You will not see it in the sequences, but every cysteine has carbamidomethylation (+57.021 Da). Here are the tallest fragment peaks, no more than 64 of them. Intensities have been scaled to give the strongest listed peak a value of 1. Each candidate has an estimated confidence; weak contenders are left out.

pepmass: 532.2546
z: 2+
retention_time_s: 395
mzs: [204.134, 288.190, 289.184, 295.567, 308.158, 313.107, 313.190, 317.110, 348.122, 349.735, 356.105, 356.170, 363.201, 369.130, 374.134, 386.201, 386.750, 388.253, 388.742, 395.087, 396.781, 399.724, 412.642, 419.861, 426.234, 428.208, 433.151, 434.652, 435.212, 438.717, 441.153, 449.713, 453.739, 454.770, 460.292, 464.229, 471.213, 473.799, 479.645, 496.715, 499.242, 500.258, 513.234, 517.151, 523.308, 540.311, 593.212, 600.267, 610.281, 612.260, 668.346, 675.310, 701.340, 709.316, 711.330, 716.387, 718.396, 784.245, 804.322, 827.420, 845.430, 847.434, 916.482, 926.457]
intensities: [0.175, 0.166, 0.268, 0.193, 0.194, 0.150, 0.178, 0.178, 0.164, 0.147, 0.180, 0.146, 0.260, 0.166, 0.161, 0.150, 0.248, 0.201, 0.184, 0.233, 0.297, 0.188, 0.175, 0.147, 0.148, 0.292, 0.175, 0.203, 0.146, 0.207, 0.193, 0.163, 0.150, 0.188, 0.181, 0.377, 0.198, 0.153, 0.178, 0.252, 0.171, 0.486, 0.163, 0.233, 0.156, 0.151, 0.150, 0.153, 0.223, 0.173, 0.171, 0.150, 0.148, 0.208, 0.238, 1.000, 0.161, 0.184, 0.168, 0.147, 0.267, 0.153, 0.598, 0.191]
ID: M[Oxidation]AEGEAAVAAK
How sure: secure
Modified residues: oxidation on M1; Formula: C43H74N12O17S; Calculated monoisotopic mass: 1062.5016 Da; Bond coverage: 5 of 10; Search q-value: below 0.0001; Taxon: Bos taurus; Measured neutral mass: 1062.495 Da
Peak annotations: y3 (289.184) | b3 (348.122) | y4 (388.253) | p-CH4SO^2 (500.258) | b7-CH4SO (612.260) | b8-CH4SO (711.330) | y8 (716.387) | y9-H2O (827.420) | y9 (845.430) | y10 (916.482)

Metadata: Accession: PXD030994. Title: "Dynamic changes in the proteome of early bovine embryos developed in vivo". Taxon: Bos taurus. The sample: strain: Holstein (donor dams); material: pooled embryos; setting: developed in vivo; time: blastocyst. Protein digestion was performed with trypsin. Instrument used: timsTOF Pro.